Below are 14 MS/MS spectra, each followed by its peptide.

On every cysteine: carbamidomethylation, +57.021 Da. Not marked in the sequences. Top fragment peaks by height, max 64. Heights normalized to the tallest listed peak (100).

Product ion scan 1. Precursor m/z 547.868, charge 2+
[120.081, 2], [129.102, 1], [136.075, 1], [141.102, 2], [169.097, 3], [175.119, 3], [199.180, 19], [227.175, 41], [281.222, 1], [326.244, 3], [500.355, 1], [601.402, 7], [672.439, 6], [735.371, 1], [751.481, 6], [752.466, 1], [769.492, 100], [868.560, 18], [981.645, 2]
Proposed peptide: ILVPATVLLR
Probability correct: 0.99
Monoisotopic mass: 1093.7223 Da
Peak assignments: internal PA-CO = 141.10, internal PA = 169.10, y1 = 175.12, a2 = 199.18, b2 = 227.18, b3 = 326.24, y4 = 500.36, y5 = 601.40, y6 = 672.44, y7-H2O = 751.48, y7-NH3 = 752.47, y7 = 769.49, y8 = 868.56, y9 = 981.65

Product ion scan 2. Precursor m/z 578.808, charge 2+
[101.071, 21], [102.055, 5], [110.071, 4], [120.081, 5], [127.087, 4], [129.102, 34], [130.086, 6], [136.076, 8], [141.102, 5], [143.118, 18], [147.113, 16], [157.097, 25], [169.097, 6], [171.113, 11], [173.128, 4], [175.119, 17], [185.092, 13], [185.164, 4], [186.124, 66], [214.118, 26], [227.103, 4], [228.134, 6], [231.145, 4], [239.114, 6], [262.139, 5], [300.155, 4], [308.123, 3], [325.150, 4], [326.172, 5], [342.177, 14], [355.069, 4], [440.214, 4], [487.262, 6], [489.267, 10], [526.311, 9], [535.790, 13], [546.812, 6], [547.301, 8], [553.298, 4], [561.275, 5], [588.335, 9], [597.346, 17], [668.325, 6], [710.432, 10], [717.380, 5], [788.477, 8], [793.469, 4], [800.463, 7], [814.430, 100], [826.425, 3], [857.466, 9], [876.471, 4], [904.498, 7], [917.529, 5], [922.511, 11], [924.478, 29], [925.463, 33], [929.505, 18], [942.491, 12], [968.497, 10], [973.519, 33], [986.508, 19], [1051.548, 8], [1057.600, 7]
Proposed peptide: NVQPEVNLDK isolated at M+1
Probability correct: 0.90
Monoisotopic mass: 1154.5932 Da
Peak assignments: imm(Q) = 101.07, imm(E) = 102.06, y1-H2O = 129.10, y1-NH3 = 130.09, y1 = 147.11, a2 = 186.12, b2 = 214.12, internal PE = 227.10, internal VQ = 228.13, y2 = 262.14, b3-NH3 = 325.15, internal PEV = 326.17, b3 = 342.18, internal PEVN = 440.21, y4 = 489.27, internal PEVNL = 553.30, y5 = 588.34, internal PEVNLD = 668.33, y6 = 717.38, y7 = 814.43, y8-H2O = 924.48, y8-NH3 = 925.46, y8 = 942.49
Likely interfering peptide: AVEM[+15.9949]IATHLR (2+), giving b2 = 171.11, y1 = 175.12, b3 = 300.16, y4 = 526.31, y5 = 597.35, y6 = 710.43, y7 = 857.47, y8 = 986.51

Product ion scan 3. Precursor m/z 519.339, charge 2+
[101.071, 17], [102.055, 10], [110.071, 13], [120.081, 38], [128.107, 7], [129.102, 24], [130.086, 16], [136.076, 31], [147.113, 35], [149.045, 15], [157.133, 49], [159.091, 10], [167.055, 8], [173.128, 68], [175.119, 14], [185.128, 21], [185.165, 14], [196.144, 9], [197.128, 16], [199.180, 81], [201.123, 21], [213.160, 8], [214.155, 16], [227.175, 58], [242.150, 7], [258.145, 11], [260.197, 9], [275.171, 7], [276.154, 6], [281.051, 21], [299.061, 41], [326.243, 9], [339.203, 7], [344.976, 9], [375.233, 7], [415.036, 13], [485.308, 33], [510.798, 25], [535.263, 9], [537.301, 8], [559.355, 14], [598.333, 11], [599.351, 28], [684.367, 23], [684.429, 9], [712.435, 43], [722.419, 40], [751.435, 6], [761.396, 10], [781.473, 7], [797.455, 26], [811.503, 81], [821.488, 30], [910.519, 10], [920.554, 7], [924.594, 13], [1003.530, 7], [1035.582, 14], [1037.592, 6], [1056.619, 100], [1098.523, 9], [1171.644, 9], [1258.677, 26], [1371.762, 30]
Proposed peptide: LLVINPLQK
Probability correct: 0.99
Monoisotopic mass: 1036.6645 Da
Source protein: tRNA pseudouridine(55) synthase (LOC104225439, A0A1U7WLJ8)
Peak assignments: imm(Q) = 101.07, y1-H2O = 129.10, y1-NH3 = 130.09, y1 = 147.11, a2 = 199.18, b2 = 227.18, y2-NH3 = 258.15, y2 = 275.17, b3 = 326.24, internal PLQ = 339.20, y4 = 485.31, y5 = 599.35, y6 = 712.44, y7 = 811.50, y8 = 924.59

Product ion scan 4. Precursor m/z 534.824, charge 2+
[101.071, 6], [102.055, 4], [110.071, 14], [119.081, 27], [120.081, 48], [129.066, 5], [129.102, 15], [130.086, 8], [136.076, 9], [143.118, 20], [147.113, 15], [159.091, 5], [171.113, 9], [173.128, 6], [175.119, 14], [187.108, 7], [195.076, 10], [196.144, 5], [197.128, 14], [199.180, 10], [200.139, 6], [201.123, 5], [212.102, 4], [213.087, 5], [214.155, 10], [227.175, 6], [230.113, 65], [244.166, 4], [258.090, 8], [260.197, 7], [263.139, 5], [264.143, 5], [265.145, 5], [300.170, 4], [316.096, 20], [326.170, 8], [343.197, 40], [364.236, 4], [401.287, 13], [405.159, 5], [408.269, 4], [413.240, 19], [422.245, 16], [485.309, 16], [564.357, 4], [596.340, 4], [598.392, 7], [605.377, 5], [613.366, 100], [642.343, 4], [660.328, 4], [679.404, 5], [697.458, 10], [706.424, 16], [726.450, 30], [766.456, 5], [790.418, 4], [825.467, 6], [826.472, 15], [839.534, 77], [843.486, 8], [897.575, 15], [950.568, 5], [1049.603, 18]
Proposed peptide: TQLIPDIIR
Probability correct: 0.99
Monoisotopic mass: 1067.6339 Da
Peak assignments: imm(Q) = 101.07, y1 = 175.12, internal LI-CO = 199.18, b2-H2O = 212.10, b2-NH3 = 213.09, internal LI = 227.18, b2 = 230.11, b3-NH3 = 326.17, b3 = 343.20, y3 = 401.29, y5-NH3 = 596.34, y5 = 613.37, y6 = 726.45, y7 = 839.53, y8-NH3 = 950.57

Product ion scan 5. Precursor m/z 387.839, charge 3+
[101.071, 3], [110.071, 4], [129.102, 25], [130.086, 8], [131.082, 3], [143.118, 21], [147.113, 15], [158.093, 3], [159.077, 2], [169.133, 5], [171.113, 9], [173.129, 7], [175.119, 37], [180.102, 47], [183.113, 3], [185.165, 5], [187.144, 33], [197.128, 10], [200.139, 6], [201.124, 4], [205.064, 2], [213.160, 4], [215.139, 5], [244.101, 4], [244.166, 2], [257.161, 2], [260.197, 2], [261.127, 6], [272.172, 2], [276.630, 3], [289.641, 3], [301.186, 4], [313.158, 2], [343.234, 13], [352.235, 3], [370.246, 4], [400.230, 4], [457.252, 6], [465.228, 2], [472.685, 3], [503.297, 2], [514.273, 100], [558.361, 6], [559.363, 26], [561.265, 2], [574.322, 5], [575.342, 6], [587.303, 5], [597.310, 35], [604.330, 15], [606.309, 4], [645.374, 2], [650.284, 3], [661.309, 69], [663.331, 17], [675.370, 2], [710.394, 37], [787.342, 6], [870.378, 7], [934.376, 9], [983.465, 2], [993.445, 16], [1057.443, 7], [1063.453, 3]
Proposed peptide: NLM[+15.9949]HDSM[+15.9949]GPK
Probability correct: 0.90
Monoisotopic mass: 1160.4954 Da
Peak assignments: imm(H) = 110.07, y1-H2O = 129.10, y1-NH3 = 130.09, y1 = 147.11, a2 = 200.14, y2 = 244.17, y3 = 301.19, y6 = 650.28, y7 = 787.34, y8-CH4SO = 870.38, y8 = 934.38, y9-CH4SO = 983.47

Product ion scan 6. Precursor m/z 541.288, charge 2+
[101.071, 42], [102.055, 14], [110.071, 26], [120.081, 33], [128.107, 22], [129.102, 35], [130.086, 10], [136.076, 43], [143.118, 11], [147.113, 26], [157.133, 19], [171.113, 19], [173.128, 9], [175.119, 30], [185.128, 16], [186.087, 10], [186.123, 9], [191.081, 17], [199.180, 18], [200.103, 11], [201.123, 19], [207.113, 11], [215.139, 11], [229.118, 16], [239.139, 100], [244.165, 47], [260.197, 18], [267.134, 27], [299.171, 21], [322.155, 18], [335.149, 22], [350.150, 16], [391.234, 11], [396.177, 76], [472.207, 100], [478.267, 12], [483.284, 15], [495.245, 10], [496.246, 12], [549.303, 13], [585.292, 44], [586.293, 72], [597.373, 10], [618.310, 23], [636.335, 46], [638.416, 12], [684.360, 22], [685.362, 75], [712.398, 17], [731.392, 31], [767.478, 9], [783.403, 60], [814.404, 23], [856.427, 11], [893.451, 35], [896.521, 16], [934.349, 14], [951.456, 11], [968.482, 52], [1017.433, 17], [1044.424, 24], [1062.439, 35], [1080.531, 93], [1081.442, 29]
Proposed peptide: LGQFSASFPK
Probability correct: 0.99
Monoisotopic mass: 1080.5604 Da
Source protein: COP9 signalosome complex subunit 3 isoform X1 (LOC107761283, A0AC58SM15)
Peak assignments: imm(Q) = 101.07, imm(F) = 120.08, y1-H2O = 129.10, y1-NH3 = 130.09, a2 = 143.12, y1 = 147.11, b2 = 171.11, y2 = 244.17, b3 = 299.17, y3 = 391.23, y4 = 478.27, y5 = 549.30, b6-H2O = 586.29, y6 = 636.34, y7 = 783.40, y8-H2O = 893.45, y9-NH3 = 951.46, y9 = 968.48

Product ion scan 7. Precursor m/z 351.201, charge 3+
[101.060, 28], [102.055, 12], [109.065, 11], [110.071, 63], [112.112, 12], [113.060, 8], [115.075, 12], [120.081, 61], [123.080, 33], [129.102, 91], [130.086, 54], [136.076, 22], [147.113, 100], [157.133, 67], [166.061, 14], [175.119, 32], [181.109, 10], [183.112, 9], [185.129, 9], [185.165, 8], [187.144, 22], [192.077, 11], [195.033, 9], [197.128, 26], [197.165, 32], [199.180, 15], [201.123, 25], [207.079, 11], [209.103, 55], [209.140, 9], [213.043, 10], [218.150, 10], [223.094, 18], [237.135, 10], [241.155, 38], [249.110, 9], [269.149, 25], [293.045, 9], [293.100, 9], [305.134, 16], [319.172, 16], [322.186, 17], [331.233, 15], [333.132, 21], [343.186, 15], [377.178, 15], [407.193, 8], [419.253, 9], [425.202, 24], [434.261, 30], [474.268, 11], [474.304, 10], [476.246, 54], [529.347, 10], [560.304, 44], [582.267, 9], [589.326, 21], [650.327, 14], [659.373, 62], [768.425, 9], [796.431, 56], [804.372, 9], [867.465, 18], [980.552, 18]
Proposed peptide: ALAHVGGDLAK
Probability correct: 0.99
Monoisotopic mass: 1050.5822 Da
Peak assignments: imm(H) = 110.07, y1-H2O = 129.10, y1-NH3 = 130.09, y1 = 147.11, a2 = 157.13, b2 = 185.13, y2-NH3 = 201.12, y2 = 218.15, internal LAH = 322.19, y3 = 331.23, y6 = 560.30, y7 = 659.37, y8 = 796.43, y9 = 867.47, y10 = 980.55

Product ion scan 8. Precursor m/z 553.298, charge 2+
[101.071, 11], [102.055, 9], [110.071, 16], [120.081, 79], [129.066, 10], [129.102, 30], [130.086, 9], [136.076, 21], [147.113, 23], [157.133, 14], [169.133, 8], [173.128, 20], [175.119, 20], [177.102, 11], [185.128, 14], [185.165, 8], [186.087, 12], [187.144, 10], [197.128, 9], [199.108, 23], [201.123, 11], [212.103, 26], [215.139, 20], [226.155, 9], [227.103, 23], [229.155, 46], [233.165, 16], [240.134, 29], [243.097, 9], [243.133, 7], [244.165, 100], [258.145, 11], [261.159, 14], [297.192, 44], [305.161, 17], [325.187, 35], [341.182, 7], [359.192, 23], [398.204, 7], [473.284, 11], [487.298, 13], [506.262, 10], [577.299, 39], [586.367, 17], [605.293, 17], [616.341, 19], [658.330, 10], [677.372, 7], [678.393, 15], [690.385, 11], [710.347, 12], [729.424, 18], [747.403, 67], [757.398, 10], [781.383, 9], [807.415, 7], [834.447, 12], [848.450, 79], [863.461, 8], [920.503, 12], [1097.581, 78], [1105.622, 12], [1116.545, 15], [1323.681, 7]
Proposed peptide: GSITGIAFDPK
Probability correct: 0.99
Monoisotopic mass: 1104.5815 Da
Peak assignments: imm(F) = 120.08, y1-H2O = 129.10, y1-NH3 = 130.09, y1 = 147.11, y2-H2O = 226.16, b3-H2O = 240.13, y2 = 244.17, b3 = 258.15, b4-H2O = 341.18, b4 = 359.19, b5-H2O = 398.20, y4 = 506.26, y5 = 577.30, y6 = 690.39, b8 = 747.40, y8 = 848.45

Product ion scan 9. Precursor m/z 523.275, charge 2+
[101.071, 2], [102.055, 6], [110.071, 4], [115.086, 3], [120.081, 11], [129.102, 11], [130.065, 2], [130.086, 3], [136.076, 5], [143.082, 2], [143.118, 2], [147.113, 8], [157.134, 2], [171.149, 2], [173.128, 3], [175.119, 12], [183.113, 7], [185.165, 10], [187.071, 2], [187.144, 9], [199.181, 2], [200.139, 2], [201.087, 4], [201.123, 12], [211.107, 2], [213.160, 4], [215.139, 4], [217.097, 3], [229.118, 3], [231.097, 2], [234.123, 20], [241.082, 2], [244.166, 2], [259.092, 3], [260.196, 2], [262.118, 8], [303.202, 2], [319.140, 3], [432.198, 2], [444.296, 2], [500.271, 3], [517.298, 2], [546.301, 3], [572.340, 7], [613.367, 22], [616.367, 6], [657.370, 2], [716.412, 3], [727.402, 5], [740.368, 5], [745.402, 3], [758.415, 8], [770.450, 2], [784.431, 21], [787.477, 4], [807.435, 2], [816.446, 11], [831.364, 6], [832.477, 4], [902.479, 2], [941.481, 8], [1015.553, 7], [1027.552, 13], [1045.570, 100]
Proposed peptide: NFGNPGGVGVK
Probability correct: 0.99
Monoisotopic mass: 1044.5352 Da
Source protein: Bromodomain-containing RNA-binding protein 1 (brp1, Q5K544)
Peak assignments: imm(F) = 120.08, y1-H2O = 129.10, y1-NH3 = 130.09, y1 = 147.11, a2 = 234.12, b2 = 262.12, y3 = 303.20, b3 = 319.14, y7 = 613.37, y8 = 727.40, y9 = 784.43

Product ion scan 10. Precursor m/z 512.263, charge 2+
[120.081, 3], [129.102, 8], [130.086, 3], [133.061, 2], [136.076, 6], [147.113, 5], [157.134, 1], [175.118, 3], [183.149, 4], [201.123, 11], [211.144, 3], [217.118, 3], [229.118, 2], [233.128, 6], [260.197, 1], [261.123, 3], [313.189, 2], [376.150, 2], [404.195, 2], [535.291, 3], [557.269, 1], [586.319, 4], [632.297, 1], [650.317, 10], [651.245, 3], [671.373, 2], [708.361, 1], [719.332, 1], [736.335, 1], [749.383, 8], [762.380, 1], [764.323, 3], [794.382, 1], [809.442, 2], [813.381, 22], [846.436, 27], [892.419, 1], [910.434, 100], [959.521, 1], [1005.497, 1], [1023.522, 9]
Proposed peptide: IPYDM[+15.9949]QLK
Probability correct: 0.99
Monoisotopic mass: 1022.5107 Da
Source protein: Cytochrome f (petA, Q3C1I8)
Peak assignments: y1-H2O = 129.10, y1-NH3 = 130.09, imm(Y) = 136.08, y1 = 147.11, a2 = 183.15, b2 = 211.14, internal PY-CO = 233.13, y2 = 260.20, internal PY = 261.12, internal PYD = 376.15, y4 = 535.29, y5-CH4SO = 586.32, y5 = 650.32, internal PYDM[+15.9949]Q = 651.25, a6 = 736.34, y6-CH4SO = 749.38, b6 = 764.32, y6 = 813.38, y7-CH4SO = 846.44, y7-H2O = 892.42, y7 = 910.43, prec = 1023.52

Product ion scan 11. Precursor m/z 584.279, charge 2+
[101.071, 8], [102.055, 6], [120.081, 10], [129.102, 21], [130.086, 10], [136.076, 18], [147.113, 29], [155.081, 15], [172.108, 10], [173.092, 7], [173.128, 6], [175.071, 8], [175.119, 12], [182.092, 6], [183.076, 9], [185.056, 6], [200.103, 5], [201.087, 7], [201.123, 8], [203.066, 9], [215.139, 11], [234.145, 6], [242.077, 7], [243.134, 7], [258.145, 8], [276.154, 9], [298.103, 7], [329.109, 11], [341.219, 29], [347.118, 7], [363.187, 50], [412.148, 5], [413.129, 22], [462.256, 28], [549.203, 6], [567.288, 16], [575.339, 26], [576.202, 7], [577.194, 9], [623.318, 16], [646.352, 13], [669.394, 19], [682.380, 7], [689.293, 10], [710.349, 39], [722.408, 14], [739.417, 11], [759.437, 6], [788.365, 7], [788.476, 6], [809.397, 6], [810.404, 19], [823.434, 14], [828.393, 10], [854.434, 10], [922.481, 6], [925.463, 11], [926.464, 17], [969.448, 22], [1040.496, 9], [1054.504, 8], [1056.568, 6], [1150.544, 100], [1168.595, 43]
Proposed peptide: QADDYLVSEK
Probability correct: 0.99
Monoisotopic mass: 1166.5455 Da
Peak assignments: a1 = 101.07, imm(E) = 102.06, y1-H2O = 129.10, y1-NH3 = 130.09, imm(Y) = 136.08, y1 = 147.11, a2 = 172.11, b2-H2O = 182.09, b2-NH3 = 183.08, b2 = 200.10, y2-H2O = 258.15, y2 = 276.15, b3-NH3 = 298.10, y3 = 363.19, b4-H2O = 412.15, b4-NH3 = 413.13, y4 = 462.26, y5 = 575.34

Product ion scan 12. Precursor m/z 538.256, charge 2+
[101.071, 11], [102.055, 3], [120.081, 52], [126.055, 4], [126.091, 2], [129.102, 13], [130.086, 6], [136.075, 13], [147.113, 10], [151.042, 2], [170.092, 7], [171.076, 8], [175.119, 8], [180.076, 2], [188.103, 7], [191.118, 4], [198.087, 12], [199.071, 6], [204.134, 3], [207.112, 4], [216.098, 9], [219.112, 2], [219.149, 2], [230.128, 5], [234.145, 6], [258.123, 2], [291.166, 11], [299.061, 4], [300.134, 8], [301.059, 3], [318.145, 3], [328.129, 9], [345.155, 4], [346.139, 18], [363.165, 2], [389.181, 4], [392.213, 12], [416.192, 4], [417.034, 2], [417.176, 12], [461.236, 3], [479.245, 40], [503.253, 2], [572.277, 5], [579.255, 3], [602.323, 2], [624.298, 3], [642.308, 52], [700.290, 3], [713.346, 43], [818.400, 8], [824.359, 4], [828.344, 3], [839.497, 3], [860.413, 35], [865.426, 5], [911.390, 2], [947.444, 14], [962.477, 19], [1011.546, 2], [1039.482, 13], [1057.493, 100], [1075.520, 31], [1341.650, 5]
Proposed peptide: QSFAYSTGSK
Probability correct: 0.99
Monoisotopic mass: 1074.4982 Da
Peak assignments: a1 = 101.07, imm(F) = 120.08, y1-H2O = 129.10, y1-NH3 = 130.09, imm(Y) = 136.08, y1 = 147.11, a2 = 188.10, internal FA-CO = 191.12, b2-H2O = 198.09, b2-NH3 = 199.07, b2 = 216.10, internal FA = 219.11, y2 = 234.15, y3 = 291.17, b3-H2O = 345.16, b3-NH3 = 346.14, b3 = 363.17, y4 = 392.21, b4-H2O = 416.19, b4-NH3 = 417.18, y5-H2O = 461.24, y5 = 479.25, b5-H2O = 579.26, y6-H2O = 624.30, y6 = 642.31, y7 = 713.35, b8-H2O = 824.36, y8 = 860.41, b9-H2O = 911.39, y9 = 947.44

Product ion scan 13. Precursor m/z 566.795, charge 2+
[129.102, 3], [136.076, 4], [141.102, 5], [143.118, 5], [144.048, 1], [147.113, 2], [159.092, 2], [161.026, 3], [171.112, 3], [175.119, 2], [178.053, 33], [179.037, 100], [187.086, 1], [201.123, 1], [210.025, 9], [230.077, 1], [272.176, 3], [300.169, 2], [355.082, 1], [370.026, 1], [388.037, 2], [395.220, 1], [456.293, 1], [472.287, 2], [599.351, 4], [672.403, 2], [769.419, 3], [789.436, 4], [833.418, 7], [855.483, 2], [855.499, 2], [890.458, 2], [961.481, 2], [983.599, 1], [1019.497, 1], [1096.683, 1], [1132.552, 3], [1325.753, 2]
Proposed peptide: LWSM[+15.9949]PQVQK
Probability correct: 0.90
Monoisotopic mass: 1131.5747 Da
Peak assignments: y1-H2O = 129.10, y1 = 147.11, imm(W) = 159.09, a2 = 272.18, b2 = 300.17, y5 = 599.35, y7-CH4SO = 769.42, y7 = 833.42, y8 = 1019.50

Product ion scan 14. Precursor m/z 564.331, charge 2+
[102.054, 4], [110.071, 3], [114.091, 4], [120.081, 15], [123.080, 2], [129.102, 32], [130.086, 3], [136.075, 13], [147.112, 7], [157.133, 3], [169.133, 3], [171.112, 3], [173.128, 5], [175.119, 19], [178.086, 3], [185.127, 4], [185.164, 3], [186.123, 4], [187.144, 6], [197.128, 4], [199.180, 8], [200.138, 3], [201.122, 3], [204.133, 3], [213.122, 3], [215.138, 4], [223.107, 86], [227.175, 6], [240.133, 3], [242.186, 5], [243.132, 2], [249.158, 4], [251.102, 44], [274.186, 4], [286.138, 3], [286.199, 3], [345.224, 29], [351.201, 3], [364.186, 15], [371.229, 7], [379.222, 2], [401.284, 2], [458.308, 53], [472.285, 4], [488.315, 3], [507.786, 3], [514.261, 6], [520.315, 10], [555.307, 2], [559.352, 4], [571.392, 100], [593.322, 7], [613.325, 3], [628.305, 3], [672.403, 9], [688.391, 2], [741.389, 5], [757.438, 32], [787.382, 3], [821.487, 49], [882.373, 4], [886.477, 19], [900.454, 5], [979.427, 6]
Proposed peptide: LKEPCVLLR
Probability correct: 0.90
Monoisotopic mass: 1126.6533 Da
Peak assignments: imm(E) = 102.05, y1 = 175.12, b2 = 242.19, b3 = 371.23, y6(2+) = 379.22, y3 = 401.28, y8(2+) = 507.79, b5 = 628.31, y6 = 757.44, y7 = 886.48

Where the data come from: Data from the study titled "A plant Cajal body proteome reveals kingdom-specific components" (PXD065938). Sample organism: Nicotiana benthamiana. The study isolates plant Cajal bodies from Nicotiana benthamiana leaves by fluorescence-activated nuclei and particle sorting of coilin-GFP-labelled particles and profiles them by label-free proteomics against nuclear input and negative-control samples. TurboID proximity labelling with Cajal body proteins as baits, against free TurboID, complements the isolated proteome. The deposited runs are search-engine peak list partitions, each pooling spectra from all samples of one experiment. The digestion used trypsin. Where isotope peaks gave a fragment's charge, it was converted to its singly charged m/z.